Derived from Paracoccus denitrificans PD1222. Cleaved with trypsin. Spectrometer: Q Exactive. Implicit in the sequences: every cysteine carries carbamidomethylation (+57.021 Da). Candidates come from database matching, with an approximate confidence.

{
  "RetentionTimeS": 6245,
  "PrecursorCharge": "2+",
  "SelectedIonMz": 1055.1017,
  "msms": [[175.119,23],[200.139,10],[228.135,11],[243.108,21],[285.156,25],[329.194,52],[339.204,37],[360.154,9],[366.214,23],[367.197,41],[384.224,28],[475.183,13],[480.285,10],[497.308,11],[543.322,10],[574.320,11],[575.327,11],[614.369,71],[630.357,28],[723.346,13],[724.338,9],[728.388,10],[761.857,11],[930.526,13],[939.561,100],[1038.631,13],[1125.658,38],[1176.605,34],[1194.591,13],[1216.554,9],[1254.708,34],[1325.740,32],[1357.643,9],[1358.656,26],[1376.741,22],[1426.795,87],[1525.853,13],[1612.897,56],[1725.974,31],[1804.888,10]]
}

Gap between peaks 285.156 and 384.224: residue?
The gap amounts to 99.068; the matching residue is valine (V) at residue mass 99.068.

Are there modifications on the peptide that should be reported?
No modification to report.

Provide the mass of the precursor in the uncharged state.
2108.189 Da, where the mass equals 2 times (m/z − 1.00728).

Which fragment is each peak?
y1 at 175.119 | a2 at 200.139 | b2 at 228.135 | b3 at 285.156 | y3 at 329.194 | b4-H2O at 366.214 | b4-NH3 at 367.197 | b4 at 384.224 | b5-NH3 at 480.285 | b5 at 497.308 | y5 at 543.322 | y6 at 630.357 | y9 at 939.561 | y10 at 1038.631 | y11 at 1125.658 | y12 at 1254.708 | y13 at 1325.740 | y14 at 1426.795 | y15 at 1525.853 | y16 at 1612.897 | y17 at 1725.974

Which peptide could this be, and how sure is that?
QVGVISVTAESVPLVSTLPGR - 99%
Looks chimeric with: GHETGQIIGSDVYPFDDAEQASVAVAALDGK (3+, m/z 1054.17): y6 at 574.320 | b7 at 723.346 | y10 at 930.526 | b13 at 1357.643